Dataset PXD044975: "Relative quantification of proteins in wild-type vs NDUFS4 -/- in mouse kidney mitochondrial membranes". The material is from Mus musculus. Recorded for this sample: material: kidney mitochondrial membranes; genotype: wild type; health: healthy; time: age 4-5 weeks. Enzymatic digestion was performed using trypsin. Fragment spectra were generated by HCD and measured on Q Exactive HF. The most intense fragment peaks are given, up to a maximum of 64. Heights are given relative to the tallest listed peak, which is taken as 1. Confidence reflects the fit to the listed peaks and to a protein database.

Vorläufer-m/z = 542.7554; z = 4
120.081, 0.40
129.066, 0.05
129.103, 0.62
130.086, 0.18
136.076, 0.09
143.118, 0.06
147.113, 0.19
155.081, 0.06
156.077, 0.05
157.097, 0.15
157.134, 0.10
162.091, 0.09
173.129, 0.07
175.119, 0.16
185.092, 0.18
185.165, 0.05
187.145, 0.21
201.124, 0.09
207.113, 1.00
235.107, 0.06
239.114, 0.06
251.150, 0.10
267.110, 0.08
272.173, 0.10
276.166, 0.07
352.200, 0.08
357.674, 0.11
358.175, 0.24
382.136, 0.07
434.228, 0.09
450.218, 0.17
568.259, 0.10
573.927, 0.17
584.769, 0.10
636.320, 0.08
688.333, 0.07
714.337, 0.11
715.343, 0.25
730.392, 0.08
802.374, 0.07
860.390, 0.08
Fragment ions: 120.081 is immonium F; 129.103 is y1-H2O; 130.086 is y1-NH3; 147.113 is y1; 207.113 is a2; 235.107 is b2; 239.114 is HE-CO internal; 251.150 is IH internal; 267.110 is HE internal; 352.200 is TIH internal; 358.175 is b6++; 382.136 is HED internal; 434.228 is y8++; 573.927 is b16+++; 584.769 is y11++; 715.343 is b6; 730.392 is y7; 860.390 is y16++
Ranking:
- SFTIHEDAVEGDHSGHSSKK (confidence 0.90)
Modified residues: none
Precursor mass error: -0.2 ppm
Matched intensity: 63%
Bond coverage: 8 of 19
Protein match: V-type proton ATPase 116 kDa subunit a 4 (Atp6v0a4, Q920R6)
Location: 673-692
Neutral mass: 2166.992 Da
Specificity: one end was not made by the enzyme
Order not shown by the fragments: S1-F2, T3-I4, H5-E6, D7-V9, E10-D12, S14-H16, S17-K19